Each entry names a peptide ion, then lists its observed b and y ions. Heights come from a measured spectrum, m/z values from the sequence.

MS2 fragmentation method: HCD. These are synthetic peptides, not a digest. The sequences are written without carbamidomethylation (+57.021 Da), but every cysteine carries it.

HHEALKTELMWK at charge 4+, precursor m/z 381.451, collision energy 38
138.066 ... 150 <b2²⁺>,
147.113 ... 370 <y1>,
202.587 ... 100 <b3²⁺>,
238.106 ... 100 <b4²⁺>,
275.125 ... 1000 <b2>,
316.163 ... 180 <b8³⁺>,
333.192 ... 470 <y2>,
404.168 ... 180 <b3>,
409.219 ... 50 <b7²⁺>,
464.233 ... 160 <y3>,
468.255 ... 50 <y7²⁺>,
473.741 ... 30 <b8²⁺>,
475.205 ... 340 <b4>,
577.317 ... 40 <y4>,
588.289 ... 300 <b5>,
716.384 ... 30 <b6>,
807.407 ... 30 <y6>,
935.502 ... 10 <y7>

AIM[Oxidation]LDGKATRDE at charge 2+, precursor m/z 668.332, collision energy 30
148.060 ... 111 <y1>,
185.128 ... 222 <b2>,
332.164 ... 889 <b3>,
388.698 ... 37 <y7²⁺>,
419.188 ... 37 <y3>,
445.248 ... 74 <b4>,
446.212 ... 111 <y8²⁺>,
502.754 ... 148 <y9²⁺>,
520.236 ... 74 <y4>,
537.292 ... 37 <b10²⁺>,
560.275 ... 111 <b5>,
576.272 ... 963 <y10²⁺>,
591.273 ... 185 <y5>,
594.806 ... 111 <b11²⁺>,
632.814 ... 111 <y11²⁺>,
719.368 ... 111 <y6>,
776.390 ... 593 <y7>,
891.417 ... 1000 <y8>,
1004.501 ... 519 <y9>,
1151.536 ... 148 <y10>

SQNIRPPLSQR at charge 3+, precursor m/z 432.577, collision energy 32
175.119 ... 80 <y1>,
216.098 ... 130 <b2>,
300.677 ... 10 <y5²⁺>,
330.141 ... 10 <b3>,
349.203 ... 70 <y6²⁺>,
390.210 ... 80 <y3>,
427.254 ... 130 <y7²⁺>,
483.796 ... 180 <y8²⁺>,
503.294 ... 30 <y4>,
540.817 ... 1000 <y9²⁺>,
599.326 ... 10 <b5>,
600.346 ... 60 <y5>,
604.847 ... 70 <y10²⁺>,
697.399 ... 210 <y6>,
906.516 ... 20 <b8>

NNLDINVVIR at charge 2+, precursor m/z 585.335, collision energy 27
175.119 ... 120 <y1>,
229.093 ... 700 <b2>,
288.203 ... 150 <y2>,
342.177 ... 260 <b3>,
387.271 ... 180 <y3>,
457.204 ... 190 <b4>,
471.293 ... 60 <y8²⁺>,
486.340 ... 90 <y4>,
600.383 ... 570 <y5>,
684.331 ... 30 <b6>,
713.467 ... 550 <y6>,
828.494 ... 1000 <y7>,
941.578 ... 510 <y8>

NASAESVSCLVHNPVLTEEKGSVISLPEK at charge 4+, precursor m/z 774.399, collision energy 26
147.113 ... 94 <y1>,
186.087 ... 688 <b2>,
273.119 ... 94 <b3>,
344.156 ... 31 <b4>,
373.208 ... 375 <y3>,
473.199 ... 62 <b5>,
529.316 ... 31 <y10²⁺>,
573.324 ... 62 <y5>,
686.408 ... 31 <y6>,
708.883 ... 94 <y13²⁺>,
783.754 ... 62 <y21³⁺>,
812.765 ... 250 <y22³⁺>,
845.788 ... 125 <y23³⁺>,
863.485 ... 156 <y16²⁺>,
872.509 ... 62 <y8>,
874.798 ... 531 <y24³⁺>,
917.813 ... 469 <y25³⁺>,
920.507 ... 94 <y17²⁺>,
929.530 ... 188 <y9>,
940.480 ... 62 <b27³⁺>,
941.492 ... 531 <y26³⁺>,
970.502 ... 1000 <y27³⁺>,
983.494 ... 62 <b28³⁺>,
989.036 ... 156 <y18²⁺>,
1038.570 ... 62 <y19²⁺>,
1218.644 ... 94 <y22²⁺>,
1416.758 ... 62 <y13>

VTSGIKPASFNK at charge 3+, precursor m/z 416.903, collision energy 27
131.081 ... 40 <y2²⁺>,
147.113 ... 100 <y1>,
201.123 ... 260 <b2>,
261.156 ... 100 <y2>,
332.177 ... 50 <y6²⁺>,
396.224 ... 90 <y7²⁺>,
408.224 ... 30 <y3>,
481.277 ... 120 <y9²⁺>,
495.256 ... 50 <y4>,
524.793 ... 1000 <y10²⁺>,
575.317 ... 780 <y11²⁺>,
663.346 ... 590 <y6>,
791.441 ... 140 <y7>

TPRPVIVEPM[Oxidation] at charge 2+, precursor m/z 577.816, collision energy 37
166.053 ... 340 <y1>,
199.108 ... 200 <b2>,
263.106 ... 1000 <y2>,
355.209 ... 60 <b3>,
551.330 ... 40 <b5>,
664.414 ... 100 <b6>,
763.482 ... 90 <b7>,
892.525 ... 240 <b8>

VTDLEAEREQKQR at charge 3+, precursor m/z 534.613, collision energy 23
175.119 ... 11 <y1>,
201.123 ... 170 <b2>,
316.150 ... 57 <b3>,
422.741 ... 23 <y6²⁺>,
429.234 ... 23 <b4>,
487.262 ... 23 <y7²⁺>,
522.781 ... 114 <y8²⁺>,
558.277 ... 11 <b5>,
587.302 ... 205 <y9²⁺>,
643.844 ... 159 <y10²⁺>,
701.358 ... 1000 <y11²⁺>,
751.882 ... 568 <y12²⁺>

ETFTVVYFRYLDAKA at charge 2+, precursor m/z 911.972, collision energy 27
218.150 ... 474 <y2>,
231.098 ... 105 <b2>,
289.187 ... 842 <y3>,
378.166 ... 105 <b3>,
404.214 ... 316 <y4>,
479.214 ... 316 <b4>,
517.298 ... 53 <y5>,
578.282 ... 211 <b5>,
672.869 ... 105 <y11²⁺>,
723.393 ... 158 <y12²⁺>,
796.927 ... 263 <y13²⁺>,
836.462 ... 158 <y7>,
847.451 ... 105 <y14²⁺>,
867.448 ... 105 <b14²⁺>,
983.531 ... 263 <y8>,
1146.594 ... 684 <y9>,
1245.663 ... 1000 <y10>,
1344.731 ... 316 <y11>,
1419.731 ... 158 <b11>,
1445.779 ... 158 <y12>,
1534.758 ... 526 <b12>,
1605.795 ... 263 <b13>

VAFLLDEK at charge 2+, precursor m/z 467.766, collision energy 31
147.113 ... 110 <y1>,
171.113 ... 620 <b2>,
276.155 ... 510 <y2>,
318.181 ... 130 <b3>,
382.713 ... 30 <y6²⁺>,
391.182 ... 440 <y3>,
431.265 ... 10 <b4>,
504.266 ... 690 <y4>,
617.350 ... 530 <y5>,
764.419 ... 1000 <y6>,
835.456 ... 570 <y7>

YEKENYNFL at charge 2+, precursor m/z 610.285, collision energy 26
132.102 ... 260 <y1>,
279.170 ... 820 <y2>,
293.113 ... 410 <b2>,
393.213 ... 50 <y3>,
414.182 ... 30 <b6²⁺>,
421.208 ... 40 <b3>,
471.204 ... 380 <b7²⁺>,
544.738 ... 340 <b8²⁺>,
550.251 ... 80 <b4>,
664.294 ... 160 <b5>,
799.362 ... 40 <y6>,
827.357 ... 300 <b6>,
927.457 ... 400 <y7>,
941.400 ... 1000 <b7>,
1056.500 ... 90 <y8>,
1088.468 ... 280 <b8>